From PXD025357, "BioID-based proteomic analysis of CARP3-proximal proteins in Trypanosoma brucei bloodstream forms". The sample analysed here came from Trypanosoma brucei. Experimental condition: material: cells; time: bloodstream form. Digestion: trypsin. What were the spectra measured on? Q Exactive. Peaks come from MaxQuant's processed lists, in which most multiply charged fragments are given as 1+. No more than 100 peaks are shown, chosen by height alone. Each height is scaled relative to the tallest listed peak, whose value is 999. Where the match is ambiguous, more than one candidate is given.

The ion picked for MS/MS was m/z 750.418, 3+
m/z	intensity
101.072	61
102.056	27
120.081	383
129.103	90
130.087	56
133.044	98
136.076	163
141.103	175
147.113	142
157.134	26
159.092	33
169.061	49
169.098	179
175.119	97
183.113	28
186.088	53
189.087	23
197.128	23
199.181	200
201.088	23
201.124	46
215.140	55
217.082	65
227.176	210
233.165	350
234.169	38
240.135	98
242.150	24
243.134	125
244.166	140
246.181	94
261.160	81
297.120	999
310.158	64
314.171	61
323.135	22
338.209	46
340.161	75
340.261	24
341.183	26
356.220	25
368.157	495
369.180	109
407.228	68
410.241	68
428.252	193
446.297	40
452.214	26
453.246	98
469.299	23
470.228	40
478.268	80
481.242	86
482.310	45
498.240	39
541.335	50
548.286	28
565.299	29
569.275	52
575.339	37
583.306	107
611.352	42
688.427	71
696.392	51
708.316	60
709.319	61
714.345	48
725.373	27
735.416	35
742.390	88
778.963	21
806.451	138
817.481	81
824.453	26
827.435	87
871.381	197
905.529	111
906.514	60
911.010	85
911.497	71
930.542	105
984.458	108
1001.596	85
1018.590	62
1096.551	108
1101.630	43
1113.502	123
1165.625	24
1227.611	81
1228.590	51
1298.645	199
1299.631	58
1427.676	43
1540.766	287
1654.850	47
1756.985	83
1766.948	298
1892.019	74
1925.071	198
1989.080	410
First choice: FLPAAETLLQM[+15.9949]IVAH[+57.0215]LPSPK
Confidence: 0.90
PTMs: oxidation on M11 and carbamidomethylation on H15
Calculated mass: 2248.2290 Da
Matched intensity: 31%
Taxon: Trypanosoma brucei
Stretches of unproven order: F1-L2, A5-Q10, P17-S18
Peak identities: 101.072 imm(Q); 102.056 imm(E); 120.081 imm(F); 129.103 y(1)-H2O; 130.087 y(1)-NH3; 147.113 y(1); 233.165 a(2); 234.169 a(2) iso1; 240.135 internal-PAA; 244.166 y(2); 261.160 b(2); 314.171 y(3)-NH3; 369.180 internal-PAAE; 410.241 y(4)-H2O; 428.252 y(4); 470.228 internal-PAAET; 541.335 y(5); 583.306 internal-PAAETL; 735.416 y(6); 806.451 y(7); 905.529 y(8); 911.010 y(16)^2+; 911.497 b(16)^2+; 1001.596 y(9)-NH3; 1018.590 y(9); 1165.625 y(10); 1892.019 y(17); 1989.080 y(18)